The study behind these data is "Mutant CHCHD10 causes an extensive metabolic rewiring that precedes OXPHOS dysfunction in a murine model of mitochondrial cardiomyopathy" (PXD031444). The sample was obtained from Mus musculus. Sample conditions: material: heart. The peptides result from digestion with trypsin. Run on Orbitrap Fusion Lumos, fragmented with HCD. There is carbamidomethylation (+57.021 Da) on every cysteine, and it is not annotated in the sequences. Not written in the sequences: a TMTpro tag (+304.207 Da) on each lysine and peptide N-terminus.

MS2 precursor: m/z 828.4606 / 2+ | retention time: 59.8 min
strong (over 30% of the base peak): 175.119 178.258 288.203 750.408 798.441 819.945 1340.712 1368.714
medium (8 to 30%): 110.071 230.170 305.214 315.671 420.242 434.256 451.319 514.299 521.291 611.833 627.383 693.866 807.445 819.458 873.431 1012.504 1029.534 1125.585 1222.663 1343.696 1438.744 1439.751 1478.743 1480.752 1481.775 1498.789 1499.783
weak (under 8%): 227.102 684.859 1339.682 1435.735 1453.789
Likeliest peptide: EFYERLPELR
Certainty: almost certain, 99%
Modified residues: only the fixed ones
Monoisotopic mass: 1654.9003 Da
Precursor error: +3.8 ppm
Backbone bonds with an ion: 6 of 9
From protein: Glycogen phosphorylase, brain form (Pygb, Q8CI94)
Protein's organism: Mus musculus
Observed mass: 1654.907 Da
Order not fixed by the main ion series: F2-E4, P7-E8
Annotated peaks: y1 175.12; internal PE 227.10; y2 288.20; intact tag 305.21; b1 434.26; y4 514.30; y9²⁺ 611.83; y5 627.38; b8²⁺ 684.86; parent-H2O²⁺ 819.46; parent-NH3²⁺ 819.95; b4 873.43; b5-NH3 1012.50; b5 1029.53; b6-NH3 1125.59; y9 1222.66; a8 1340.71; b8 1368.71